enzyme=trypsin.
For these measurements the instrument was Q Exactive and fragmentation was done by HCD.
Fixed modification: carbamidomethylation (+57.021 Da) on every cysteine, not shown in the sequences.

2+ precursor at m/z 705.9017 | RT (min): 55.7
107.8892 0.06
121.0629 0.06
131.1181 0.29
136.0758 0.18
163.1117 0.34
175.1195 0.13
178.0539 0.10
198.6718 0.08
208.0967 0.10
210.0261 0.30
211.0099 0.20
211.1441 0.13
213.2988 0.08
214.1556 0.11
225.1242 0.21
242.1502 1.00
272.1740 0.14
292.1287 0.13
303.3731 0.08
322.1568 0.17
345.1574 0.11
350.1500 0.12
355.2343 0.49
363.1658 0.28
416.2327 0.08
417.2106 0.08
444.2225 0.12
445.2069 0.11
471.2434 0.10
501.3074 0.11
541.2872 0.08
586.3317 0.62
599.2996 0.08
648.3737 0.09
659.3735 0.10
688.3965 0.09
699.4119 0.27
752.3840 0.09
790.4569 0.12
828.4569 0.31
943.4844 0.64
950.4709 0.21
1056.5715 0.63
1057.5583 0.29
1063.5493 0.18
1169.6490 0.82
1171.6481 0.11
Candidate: IQLIDELPSLNR (confidence 99%)
Modifications: none
Monoisotopic mass: 1409.7878 Da
Cleavages seen: 7 of 11
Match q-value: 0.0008
Precursor neutral mass: 1409.789 Da
Explained peaks:
ion	m/z
y1	175.12
internal-LP	211.14
a2	214.16
b2-NH3	225.12
b2	242.15
b3	355.23
internal-LIDE	471.24
y5	586.33
y6	699.41
y7	828.46
y8	943.48
y9	1056.57
y10	1169.65